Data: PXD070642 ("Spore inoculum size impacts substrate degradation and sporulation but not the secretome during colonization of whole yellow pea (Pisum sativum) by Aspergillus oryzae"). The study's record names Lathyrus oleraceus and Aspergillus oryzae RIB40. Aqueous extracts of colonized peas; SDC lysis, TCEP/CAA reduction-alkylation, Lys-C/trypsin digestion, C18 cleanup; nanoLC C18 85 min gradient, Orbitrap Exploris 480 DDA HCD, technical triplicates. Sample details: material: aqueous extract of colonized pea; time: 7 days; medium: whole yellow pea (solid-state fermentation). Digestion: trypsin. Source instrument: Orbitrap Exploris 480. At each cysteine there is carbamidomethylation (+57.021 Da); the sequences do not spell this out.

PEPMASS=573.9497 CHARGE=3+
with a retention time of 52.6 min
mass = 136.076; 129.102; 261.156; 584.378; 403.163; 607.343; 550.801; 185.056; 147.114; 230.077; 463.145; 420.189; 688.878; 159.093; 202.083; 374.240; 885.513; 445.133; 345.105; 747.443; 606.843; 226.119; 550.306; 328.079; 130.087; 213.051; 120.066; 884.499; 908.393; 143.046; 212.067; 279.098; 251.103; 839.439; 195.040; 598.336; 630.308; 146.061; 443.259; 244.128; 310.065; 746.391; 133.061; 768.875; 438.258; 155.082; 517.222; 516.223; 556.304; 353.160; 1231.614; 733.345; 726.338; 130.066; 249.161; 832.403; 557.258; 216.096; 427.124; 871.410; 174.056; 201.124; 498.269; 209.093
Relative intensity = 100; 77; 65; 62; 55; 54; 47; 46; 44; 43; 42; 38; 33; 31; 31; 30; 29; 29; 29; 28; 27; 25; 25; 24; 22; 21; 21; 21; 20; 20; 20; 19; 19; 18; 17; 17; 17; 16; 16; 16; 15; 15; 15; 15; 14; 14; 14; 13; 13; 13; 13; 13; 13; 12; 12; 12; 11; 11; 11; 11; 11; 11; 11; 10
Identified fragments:
- y_1+, 147.11
- y_2+, 261.16
- y_3+, 374.24
- y_5+, 584.38
- y_6+, 747.44
- y_7+, 884.50
- y_9++, 550.31
- y_10++, 606.84
- b_2+, 230.08
- b_3+, 345.11
- y_1-H2O+, 129.10
- y_1-NH3+, 130.09
- y_2-NH3+, 244.13
- y_8-NH3++, 498.27
- y_10-NH3++, 598.34
- b_2-H2O+, 212.07
- b_2-NH3+, 213.05
- b_3-NH3+, 328.08
- a_2+, 202.08
- int SQH, 353.16
- int SQHY, 516.22
- Y immonium, 136.08
Putative peptide: DNDYLSQHYPILNK
Certainty: high, 99%
Modified residues: none | Formula: C77H114N20O25 | Calculated monoisotopic mass: 1718.8264 Da | Precursor error: +0.5 ppm | Share of listed intensity explained: 46% | Bonds covered: 10 of 13 | Organism: Aspergillus oryzae | Residues whose order the peaks leave open: D1-N2, S6-Q7, P10-I11